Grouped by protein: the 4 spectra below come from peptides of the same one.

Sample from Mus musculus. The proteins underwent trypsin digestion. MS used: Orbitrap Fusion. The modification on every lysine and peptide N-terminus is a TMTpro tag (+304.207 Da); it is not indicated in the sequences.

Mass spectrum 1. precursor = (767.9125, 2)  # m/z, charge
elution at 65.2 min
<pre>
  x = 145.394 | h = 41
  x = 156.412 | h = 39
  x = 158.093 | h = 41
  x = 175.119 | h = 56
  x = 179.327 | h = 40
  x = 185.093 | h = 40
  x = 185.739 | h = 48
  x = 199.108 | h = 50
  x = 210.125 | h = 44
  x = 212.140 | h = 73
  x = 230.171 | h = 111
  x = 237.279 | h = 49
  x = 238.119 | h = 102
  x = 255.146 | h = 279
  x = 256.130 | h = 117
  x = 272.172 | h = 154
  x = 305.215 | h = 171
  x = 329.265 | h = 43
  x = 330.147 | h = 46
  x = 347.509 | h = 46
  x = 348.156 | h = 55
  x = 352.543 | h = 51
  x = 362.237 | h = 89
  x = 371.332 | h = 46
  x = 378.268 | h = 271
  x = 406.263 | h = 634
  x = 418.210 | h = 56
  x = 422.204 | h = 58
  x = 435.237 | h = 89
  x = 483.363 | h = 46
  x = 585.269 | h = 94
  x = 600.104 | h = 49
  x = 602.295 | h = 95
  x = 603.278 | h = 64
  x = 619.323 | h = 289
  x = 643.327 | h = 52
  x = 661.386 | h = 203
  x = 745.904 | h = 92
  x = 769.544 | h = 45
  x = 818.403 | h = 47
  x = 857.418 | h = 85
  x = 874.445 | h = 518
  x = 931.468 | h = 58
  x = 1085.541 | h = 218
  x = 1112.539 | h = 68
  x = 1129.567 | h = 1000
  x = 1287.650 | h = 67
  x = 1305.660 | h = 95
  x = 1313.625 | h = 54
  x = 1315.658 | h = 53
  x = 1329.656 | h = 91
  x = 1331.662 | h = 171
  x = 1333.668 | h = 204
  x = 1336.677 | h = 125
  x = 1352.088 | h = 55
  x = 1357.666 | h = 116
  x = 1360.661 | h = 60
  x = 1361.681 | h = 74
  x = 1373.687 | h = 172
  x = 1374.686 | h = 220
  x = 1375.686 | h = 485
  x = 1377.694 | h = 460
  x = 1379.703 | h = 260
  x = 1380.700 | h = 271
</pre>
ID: TPGTPGTPSYPR
Estimated probability: 0.99
Labelled peaks: y1 = 175.12, y2 = 272.17, y3 = 435.24, y5 = 619.32, y8 = 874.45, y11 = 1129.57, b1 = 406.26, b4 = 661.39, y1-17 = 158.09, y2-17 = 255.15, y3-17 = 418.21, y5-17 = 602.30, y8-17 = 857.42, y11-17 = 1112.54, a1 = 378.27, PS internal = 185.09, TP internal = 199.11, PGT-18 internal = 238.12, PGT internal = 256.13, PSY-18 internal = 330.15, PSY internal = 348.16, PGTPSY internal = 603.28, intact tag = 305.22

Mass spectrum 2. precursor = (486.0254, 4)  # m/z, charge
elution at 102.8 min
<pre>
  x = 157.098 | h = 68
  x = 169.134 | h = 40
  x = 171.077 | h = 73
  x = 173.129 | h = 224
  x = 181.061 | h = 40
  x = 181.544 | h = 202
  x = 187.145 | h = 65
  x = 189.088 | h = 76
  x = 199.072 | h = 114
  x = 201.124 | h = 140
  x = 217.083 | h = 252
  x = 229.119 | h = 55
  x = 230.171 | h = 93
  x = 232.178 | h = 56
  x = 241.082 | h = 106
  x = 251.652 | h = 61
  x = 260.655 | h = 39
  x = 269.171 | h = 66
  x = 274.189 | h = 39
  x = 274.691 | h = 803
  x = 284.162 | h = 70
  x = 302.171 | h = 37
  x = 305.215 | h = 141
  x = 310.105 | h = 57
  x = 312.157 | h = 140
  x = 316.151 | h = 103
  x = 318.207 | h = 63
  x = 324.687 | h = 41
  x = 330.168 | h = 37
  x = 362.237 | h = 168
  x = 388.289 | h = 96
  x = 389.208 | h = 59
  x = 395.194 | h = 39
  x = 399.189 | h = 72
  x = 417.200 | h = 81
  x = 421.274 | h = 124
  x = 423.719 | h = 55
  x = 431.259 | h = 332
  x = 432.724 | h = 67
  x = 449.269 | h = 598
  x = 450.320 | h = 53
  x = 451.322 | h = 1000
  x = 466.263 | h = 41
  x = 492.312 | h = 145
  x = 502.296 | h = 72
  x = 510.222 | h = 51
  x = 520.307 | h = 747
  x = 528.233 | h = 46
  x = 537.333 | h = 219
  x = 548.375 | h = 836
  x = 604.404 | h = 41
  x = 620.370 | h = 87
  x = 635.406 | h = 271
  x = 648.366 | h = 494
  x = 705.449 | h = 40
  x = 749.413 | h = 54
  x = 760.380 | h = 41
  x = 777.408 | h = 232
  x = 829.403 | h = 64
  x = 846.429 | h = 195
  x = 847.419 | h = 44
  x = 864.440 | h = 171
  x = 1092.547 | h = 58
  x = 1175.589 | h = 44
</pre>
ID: GSAQESLDTISPK
Estimated probability: 0.99
Labelled peaks: y1 = 451.32, y2 = 548.38, y2^2 = 274.69, y3 = 635.41, y3^2 = 318.21, b1 = 362.24, b2 = 449.27, b3 = 520.31, b4 = 648.37, b5 = 777.41, b6 = 864.44, b8 = 1092.55, b2-18 = 431.26, b3-18 = 502.30, b5-17 = 760.38, b6-18 = 846.43, b6-17 = 847.42, b9-18 = 1175.59, a2 = 421.27, a3 = 492.31, a4 = 620.37, a5 = 749.41, SL-28 internal = 173.13, ES-28 internal = 189.09, ES-18 internal = 199.07, SL internal = 201.12, ES internal = 217.08, LD internal = 229.12, TIS-18 internal = 284.16, TIS internal = 302.17, ESL-18 internal = 312.16, SLD internal = 316.15, ESL internal = 330.17, SLDT internal = 417.20, intact tag = 305.22

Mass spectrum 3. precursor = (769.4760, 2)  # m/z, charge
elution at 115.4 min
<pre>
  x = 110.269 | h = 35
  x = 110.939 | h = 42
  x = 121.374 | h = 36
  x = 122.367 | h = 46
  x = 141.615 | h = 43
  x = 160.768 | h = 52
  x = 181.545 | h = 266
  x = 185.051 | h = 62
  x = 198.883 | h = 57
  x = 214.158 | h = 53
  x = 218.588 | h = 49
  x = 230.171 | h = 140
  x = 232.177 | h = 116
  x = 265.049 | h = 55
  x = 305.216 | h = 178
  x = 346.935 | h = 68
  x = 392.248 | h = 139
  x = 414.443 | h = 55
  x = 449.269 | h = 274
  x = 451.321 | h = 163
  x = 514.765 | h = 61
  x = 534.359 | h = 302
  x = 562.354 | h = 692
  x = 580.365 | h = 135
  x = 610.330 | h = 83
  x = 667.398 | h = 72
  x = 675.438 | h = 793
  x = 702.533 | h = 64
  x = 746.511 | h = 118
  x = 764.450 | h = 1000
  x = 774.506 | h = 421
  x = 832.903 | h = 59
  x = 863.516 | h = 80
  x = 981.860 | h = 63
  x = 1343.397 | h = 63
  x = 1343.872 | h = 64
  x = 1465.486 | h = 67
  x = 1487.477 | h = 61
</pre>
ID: SGILVPSEK
Estimated probability: 0.99
Labelled peaks: y1 = 451.32, y2 = 580.37, y3 = 667.40, y4 = 764.45, y5 = 863.52, b1 = 392.25, b2 = 449.27, b3 = 562.35, b4 = 675.44, b5 = 774.51, a3 = 534.36, a5 = 746.51, intact tag = 305.22

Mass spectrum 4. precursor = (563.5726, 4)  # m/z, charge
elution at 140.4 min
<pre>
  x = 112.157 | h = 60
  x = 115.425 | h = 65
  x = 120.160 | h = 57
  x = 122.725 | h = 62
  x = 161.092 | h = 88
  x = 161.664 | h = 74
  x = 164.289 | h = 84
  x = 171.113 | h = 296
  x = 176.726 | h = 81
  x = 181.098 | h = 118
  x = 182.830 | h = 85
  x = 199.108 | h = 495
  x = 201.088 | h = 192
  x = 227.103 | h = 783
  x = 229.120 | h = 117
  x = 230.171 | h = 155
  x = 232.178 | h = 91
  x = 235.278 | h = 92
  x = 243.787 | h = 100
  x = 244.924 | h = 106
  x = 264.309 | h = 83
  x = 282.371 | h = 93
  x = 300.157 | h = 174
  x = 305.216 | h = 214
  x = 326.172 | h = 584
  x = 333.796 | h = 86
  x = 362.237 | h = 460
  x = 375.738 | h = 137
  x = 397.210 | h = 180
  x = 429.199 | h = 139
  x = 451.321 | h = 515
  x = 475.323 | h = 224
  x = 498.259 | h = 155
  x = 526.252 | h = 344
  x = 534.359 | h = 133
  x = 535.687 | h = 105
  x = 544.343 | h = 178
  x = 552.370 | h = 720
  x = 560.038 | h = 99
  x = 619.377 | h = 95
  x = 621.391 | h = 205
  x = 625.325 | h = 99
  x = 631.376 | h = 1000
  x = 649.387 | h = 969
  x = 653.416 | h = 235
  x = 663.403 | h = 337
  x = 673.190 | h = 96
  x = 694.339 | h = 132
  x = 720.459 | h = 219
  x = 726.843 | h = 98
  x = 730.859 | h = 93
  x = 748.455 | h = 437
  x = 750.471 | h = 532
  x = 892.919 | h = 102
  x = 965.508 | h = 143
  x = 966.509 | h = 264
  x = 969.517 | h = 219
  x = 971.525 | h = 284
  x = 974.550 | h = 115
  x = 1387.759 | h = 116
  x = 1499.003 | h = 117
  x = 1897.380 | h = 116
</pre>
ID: GLSSVPEVAEVEPTTK
Estimated probability: 0.99
Labelled peaks: y1 = 451.32, y2 = 552.37, y3 = 653.42, y4 = 750.47, y4^2 = 375.74, b1 = 362.24, b2 = 475.32, b4 = 649.39, b5 = 748.46, b7 = 974.55, b3-18 = 544.34, b4-18 = 631.38, a3 = 534.36, a4 = 621.39, a5 = 720.46, VA internal = 171.11, PT-18 internal = 181.10, PT internal = 199.11, AE internal = 201.09, PE internal = 227.10, EV internal = 229.12, EVA internal = 300.16, VPE internal = 326.17, PEVA internal = 397.21, EVAE internal = 429.20, PEVAE internal = 526.25, PEVAEV internal = 625.33, intact tag = 305.22

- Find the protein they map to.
  Microtubule-associated protein 2 (Map2, P20357).